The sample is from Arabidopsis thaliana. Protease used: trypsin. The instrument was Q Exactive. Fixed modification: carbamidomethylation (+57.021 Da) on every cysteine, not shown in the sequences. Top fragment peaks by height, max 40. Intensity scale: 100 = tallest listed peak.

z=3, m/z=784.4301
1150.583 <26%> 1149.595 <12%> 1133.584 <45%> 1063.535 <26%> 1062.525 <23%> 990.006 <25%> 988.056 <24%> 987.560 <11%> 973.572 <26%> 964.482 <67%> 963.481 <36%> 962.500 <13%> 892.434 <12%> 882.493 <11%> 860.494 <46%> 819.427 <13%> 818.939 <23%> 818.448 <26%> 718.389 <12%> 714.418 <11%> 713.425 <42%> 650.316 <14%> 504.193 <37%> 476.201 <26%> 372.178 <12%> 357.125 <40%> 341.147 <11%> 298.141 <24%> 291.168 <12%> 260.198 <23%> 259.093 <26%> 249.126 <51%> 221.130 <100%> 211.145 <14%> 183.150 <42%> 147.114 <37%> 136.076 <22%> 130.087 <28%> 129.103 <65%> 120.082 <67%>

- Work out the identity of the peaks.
  147.114 = y1; 260.198 = y2; 713.425 = y6; 860.494 = y7; 973.572 = y8; 818.448 = y14²⁺; 882.493 = y15²⁺; 987.560 = y17²⁺; 249.126 = b2; 990.006 = b17²⁺; 129.103 = y1-H2O; 130.087 = y1-NH3; 221.130 = a2; 183.150 = internal PI-CO; 211.145 = internal PI; 341.147 = internal PNE; 120.082 = imm F; 988.056 = y17²⁺+i

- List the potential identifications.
  TFEPIKPEDLAHLFPNELIK
Assignment confidence: 99%

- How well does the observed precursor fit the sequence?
  The expected m/z is 784.4264, making the error +4.8 ppm.